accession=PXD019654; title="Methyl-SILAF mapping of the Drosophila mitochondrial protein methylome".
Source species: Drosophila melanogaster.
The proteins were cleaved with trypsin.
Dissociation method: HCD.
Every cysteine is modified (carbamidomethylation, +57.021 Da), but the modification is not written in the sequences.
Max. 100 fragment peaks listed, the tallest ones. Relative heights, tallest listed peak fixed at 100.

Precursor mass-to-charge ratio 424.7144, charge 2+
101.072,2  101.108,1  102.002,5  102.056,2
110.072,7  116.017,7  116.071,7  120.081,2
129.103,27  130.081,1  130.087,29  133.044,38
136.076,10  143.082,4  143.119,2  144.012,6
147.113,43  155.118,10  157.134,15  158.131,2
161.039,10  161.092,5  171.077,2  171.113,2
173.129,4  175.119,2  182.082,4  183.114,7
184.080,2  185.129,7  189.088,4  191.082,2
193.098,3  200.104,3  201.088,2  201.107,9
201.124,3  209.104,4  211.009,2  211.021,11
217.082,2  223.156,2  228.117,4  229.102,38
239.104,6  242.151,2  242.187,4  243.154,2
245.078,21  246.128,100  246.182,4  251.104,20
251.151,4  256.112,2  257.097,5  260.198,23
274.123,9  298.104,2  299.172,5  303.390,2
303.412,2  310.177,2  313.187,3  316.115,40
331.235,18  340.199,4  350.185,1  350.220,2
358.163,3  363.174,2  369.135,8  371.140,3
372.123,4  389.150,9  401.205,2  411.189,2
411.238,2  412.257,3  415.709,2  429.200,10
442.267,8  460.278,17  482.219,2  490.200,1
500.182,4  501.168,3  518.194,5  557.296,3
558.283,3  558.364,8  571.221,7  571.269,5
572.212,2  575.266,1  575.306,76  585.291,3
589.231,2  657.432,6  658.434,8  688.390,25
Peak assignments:
  101.108 imm K
  102.056 imm E
  129.103 y_1-H2O+
  130.087 y_1-NH3+
  133.044 a_1+
  147.113 y_1+
  157.134 int(AL-CO)
  185.129 int(AL)
  201.088 int(EA)
  217.082 int(DE-CO)
  242.187 y_2-H2O+
  245.078 int(DE)
  246.128 a_2+
  256.112 b_2-H2O+
  260.198 y_2+
  274.123 b_2+
  298.104 int(DEA-H2O)
  316.115 int(DEA)
  331.235 y_3+
  358.163 int(LDE)
  371.140 b_3-H2O+
  389.150 b_3+
  415.709 precursor-H2O++
  429.200 int(LDEA)
  442.267 y_4-H2O+
  460.278 y_4+
  490.200 a_4+
  500.182 b_4-H2O+
  518.194 b_4+
  557.296 y_5-H2O+
  558.283 y_5-NH3+
  571.221 b_5-H2O+
  575.306 y_5+
  589.231 b_5+
  688.390 y_6+
Matches:
1) CLDEALK, 99%
Modified residues: only the fixed ones
Elemental formula: C35H61N9O13S
Error: +3.9 ppm
Explained intensity: 64%
Backbone bonds with an ion: 6 of 6
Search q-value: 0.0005
Protein match: Medium-chain specific acyl-CoA dehydrogenase, mitochondrial (Mcad, Q9VSA3)
Location: 291-297
Taxon: Drosophila melanogaster
Measured neutral mass: 847.414 Da
Residues the ladder does not order: none